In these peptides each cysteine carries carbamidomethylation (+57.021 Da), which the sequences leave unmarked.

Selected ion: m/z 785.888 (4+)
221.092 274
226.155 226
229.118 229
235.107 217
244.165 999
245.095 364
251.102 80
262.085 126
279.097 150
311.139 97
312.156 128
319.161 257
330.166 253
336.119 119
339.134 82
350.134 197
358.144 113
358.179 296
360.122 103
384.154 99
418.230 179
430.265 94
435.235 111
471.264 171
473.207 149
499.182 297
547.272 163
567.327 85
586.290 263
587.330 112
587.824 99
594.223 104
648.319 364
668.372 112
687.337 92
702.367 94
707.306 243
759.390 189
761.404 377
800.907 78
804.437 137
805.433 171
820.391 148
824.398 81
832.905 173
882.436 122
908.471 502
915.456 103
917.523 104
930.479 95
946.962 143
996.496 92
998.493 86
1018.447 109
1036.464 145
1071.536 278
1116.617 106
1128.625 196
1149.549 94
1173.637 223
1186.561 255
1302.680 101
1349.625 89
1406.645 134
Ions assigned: y2 (244.165); y4 (430.265); y5 (567.327); y6 (668.372); y7 (805.433); y10 (1116.617); y11 (1173.637); y12 (1302.680); y13²⁺ (702.367); y14²⁺ (759.390); y15²⁺ (832.905); y16²⁺ (882.436); y17²⁺ (946.962); y18²⁺ (996.496); b2 (235.107); b3 (350.134); b5 (594.223); b6 (707.306); b7 (820.391); b9 (1036.464); b10 (1149.549); y2-H2O (226.155); y15-CH4SO²⁺ (800.907); y15-NH3²⁺ (824.398); b9-H2O (1018.447); int. IDT-H2O (312.156); int. IDT (330.166); int. PM[+15.9949]I (358.179); int. DPM[+15.9949] (360.122); int. PM[+15.9949]II (471.264); int. DPM[+15.9949]I (473.207); int. PM[+15.9949]IID (586.290); int. PM[+15.9949]IIDT (687.337)
ID: SFDPM[+15.9949]IIDTLVEVM[+15.9949]NTEGPTLHTHSVPK 99%
Monoisotopic mass: 3139.5206 Da
Explained intensity: 51%
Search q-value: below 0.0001
Protein: Glutathione reductase (gor, B6EP79)
Species: Aliivibrio salmonicida

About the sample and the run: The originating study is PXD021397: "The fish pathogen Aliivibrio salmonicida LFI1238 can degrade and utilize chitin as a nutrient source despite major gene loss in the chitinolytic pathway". Species of origin: Aliivibrio salmonicida LFI1238. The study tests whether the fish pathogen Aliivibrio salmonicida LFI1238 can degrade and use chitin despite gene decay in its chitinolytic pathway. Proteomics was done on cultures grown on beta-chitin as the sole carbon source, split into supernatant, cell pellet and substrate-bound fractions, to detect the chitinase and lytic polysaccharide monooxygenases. Conditions of this sample: strain: LFI1238; medium: minimal medium with 1% beta-chitin as sole carbon source; time: mid-exponential phase. Protein digestion was performed with trypsin. Fragmentation: HCD; instrument: Q Exactive.